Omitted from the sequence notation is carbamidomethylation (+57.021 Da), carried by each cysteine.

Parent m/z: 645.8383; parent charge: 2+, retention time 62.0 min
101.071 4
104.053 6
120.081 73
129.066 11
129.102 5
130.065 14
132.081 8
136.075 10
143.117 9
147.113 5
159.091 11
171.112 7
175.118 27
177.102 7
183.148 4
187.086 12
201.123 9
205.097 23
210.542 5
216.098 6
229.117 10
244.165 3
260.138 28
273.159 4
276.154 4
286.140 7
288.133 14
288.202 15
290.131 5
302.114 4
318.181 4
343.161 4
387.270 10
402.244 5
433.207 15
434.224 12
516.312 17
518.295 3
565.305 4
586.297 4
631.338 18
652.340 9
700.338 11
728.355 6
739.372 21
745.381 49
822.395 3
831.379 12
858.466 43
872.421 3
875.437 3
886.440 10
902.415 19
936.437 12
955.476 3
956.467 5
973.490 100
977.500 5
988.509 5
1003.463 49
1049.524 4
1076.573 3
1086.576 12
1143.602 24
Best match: FGIDLNDEVIR (very strong, 99%)
Mods: none; Chemical formula: C57H91N15O19; Monoisotopic mass: 1289.6616 Da; Precursor mass error: +0.4 ppm; Matched intensity: 65%; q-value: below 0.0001; Source protein: NAD(P) transhydrogenase, mitochondrial (LOC116305171, A0A6P8IV90); Residues: 423-433; Neutral mass: 1289.662 Da; Residues the ladder does not order: none
Peak assignments: 175.118 = y_1, 288.202 = y_2, 387.270 = y_3, 516.312 = y_4, 631.338 = y_5, 745.381 = y_6, 858.466 = y_7, 973.490 = y_8, 1086.576 = y_9, 1143.602 = y_10, 205.097 = b_2, 318.181 = b_3, 433.207 = b_4, 1003.463 = b_9, 728.355 = y_6-NH3, 955.476 = y_8-H2O, 956.467 = y_8-NH3, 187.086 = b_2-H2O, 177.102 = a_2, 143.117 = internal GI-CO, 171.112 = internal GI, 201.123 = internal ID-CO, 229.117 = internal ID, 286.140 = internal GID, 343.161 = internal DLN, 120.081 = Imm-F
Probable second peptide in the scan: TWTAMNTYFR [z=2] - 288.133 = b_2, 586.297 = y_4, 700.338 = y_5, 831.379 = y_6, 902.415 = y_7

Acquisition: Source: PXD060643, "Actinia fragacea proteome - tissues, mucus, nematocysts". Sample species: Actinia fragacea. Proteolytic enzyme: trypsin. Data acquired on Q Exactive HF.